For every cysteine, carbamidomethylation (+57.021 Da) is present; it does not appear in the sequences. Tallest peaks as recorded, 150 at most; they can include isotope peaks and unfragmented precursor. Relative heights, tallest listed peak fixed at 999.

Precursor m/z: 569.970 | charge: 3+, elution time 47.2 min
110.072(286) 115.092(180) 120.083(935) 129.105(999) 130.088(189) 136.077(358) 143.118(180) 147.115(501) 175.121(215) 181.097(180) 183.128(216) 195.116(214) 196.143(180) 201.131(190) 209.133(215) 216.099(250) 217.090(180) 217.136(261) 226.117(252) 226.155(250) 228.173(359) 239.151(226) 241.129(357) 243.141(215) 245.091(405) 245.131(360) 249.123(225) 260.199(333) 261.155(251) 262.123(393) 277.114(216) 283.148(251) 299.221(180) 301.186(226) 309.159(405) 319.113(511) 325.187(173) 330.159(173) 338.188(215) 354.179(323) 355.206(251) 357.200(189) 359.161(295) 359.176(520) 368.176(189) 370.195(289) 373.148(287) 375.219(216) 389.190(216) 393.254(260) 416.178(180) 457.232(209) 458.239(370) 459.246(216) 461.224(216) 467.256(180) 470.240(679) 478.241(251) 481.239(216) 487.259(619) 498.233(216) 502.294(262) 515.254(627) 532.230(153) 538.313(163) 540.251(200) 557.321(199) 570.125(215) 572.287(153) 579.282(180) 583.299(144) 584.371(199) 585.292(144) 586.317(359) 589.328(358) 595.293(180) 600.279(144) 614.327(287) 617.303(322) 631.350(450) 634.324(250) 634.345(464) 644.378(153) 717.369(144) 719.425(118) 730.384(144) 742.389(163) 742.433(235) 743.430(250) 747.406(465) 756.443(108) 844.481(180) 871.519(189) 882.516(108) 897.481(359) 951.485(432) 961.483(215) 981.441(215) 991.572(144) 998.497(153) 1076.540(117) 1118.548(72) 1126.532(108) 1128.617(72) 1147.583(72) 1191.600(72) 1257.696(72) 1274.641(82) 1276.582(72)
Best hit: KPFNFLPM[+15.9949]QINTNK (0.99)
Mods: oxidation on M8
Chemical formula: C78H122N20O21S
Calculated monoisotopic mass: 1706.8814 Da
Explained intensity: 27%
Backbone bonds with an ion: 8 of 13
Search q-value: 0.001
Protein match: Pericentriolar material 1 protein (Pcm1, Q9R0L6)
Location: 139-152
Observed mass: 1706.888 Da
Residues the ladder does not order: K1-P2, F3-N4, M8-Q9, I10-T12
Marked peaks:
* 147.12 = y1
* 261.16 = y2
* 589.33 = y5
* 961.48 = y8
* 481.24 = y8^2
* 226.16 = b2
* 487.26 = b4
* 634.35 = b5
* 747.41 = b6
* 844.48 = b7
* 130.09 = y1-17
* 458.24 = y4-18
* 897.48 = y8-64
* 355.21 = b3-18
* 470.24 = b4-17
* 617.30 = b5-17
* 309.16 = b5-17^2
* 730.38 = b6-17
* 719.43 = a6
* 600.28 = internal PM[+15.9949]QIN
* 120.08 = imm(F)
* 459.25 = y4-18+i

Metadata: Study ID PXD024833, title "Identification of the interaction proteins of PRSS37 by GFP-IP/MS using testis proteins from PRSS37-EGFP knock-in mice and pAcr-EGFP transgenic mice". The sample material stems from Mus musculus. Sample details: material: testis; genotype: pAcr-EGFP transgenic; extract: anti-GFP immunoprecipitation. Enzymatic digestion was performed using trypsin. Measurements were performed with TripleTOF 5600 as the instrument.